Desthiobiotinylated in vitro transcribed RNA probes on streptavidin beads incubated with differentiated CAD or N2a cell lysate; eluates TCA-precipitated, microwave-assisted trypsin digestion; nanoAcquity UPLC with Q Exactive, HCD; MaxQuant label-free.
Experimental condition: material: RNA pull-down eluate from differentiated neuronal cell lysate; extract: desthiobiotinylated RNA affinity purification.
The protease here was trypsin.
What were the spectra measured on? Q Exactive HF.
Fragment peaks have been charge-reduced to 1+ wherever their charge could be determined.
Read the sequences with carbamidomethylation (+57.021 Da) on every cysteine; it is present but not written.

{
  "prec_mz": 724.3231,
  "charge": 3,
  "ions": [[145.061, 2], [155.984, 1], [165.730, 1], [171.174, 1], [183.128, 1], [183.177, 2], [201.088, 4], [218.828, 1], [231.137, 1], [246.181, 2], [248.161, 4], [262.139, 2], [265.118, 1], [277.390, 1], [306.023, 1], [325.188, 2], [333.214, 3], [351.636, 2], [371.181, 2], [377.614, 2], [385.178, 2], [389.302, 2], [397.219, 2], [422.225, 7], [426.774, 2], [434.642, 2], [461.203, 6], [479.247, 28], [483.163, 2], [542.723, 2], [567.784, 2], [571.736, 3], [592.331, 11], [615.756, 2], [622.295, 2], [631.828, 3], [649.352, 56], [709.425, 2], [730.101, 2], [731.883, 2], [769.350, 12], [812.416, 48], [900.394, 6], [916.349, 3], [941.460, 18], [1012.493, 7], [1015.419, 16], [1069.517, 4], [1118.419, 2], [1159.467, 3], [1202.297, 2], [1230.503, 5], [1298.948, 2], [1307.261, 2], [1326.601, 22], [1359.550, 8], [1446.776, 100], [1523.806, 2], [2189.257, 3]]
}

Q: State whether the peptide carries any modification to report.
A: No modifications to list.

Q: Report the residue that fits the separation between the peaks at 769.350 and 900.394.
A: Observed 131.044, residue mass 131.040, matched to methionine (M).

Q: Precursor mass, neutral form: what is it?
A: First m/z − 1.00728, then × 3: 2169.947 Da.

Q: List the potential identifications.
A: VSTHSQEMDSGAEYGIGSSTK [very high]

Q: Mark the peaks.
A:
649.352	y7
812.416	y8
479.247	y5
941.460	y9
1015.419	b9
769.350	b7
592.331	y6
1359.550	b13
422.225	y4
1012.493	y10
900.394	b8
1230.503	b12
1069.517	y11
248.161	y2
201.088	AE internal
1159.467	b11
542.723	b10-H2O++
615.756	b12++
145.061	SG internal
622.295	b6-H2O
385.178	b7++
231.137	y2-NH3

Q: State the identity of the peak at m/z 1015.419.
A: The ion b9 accounts for m/z 1015.419: the first 9 residues (VSTHSQEMD), charge 1+.

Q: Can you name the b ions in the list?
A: b7, b8, b9, b11, b12 and b13.

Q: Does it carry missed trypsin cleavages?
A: Missed cleavages: none.

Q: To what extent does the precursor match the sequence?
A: Referenced to the computed m/z of 724.3234, the error is -0.4 ppm.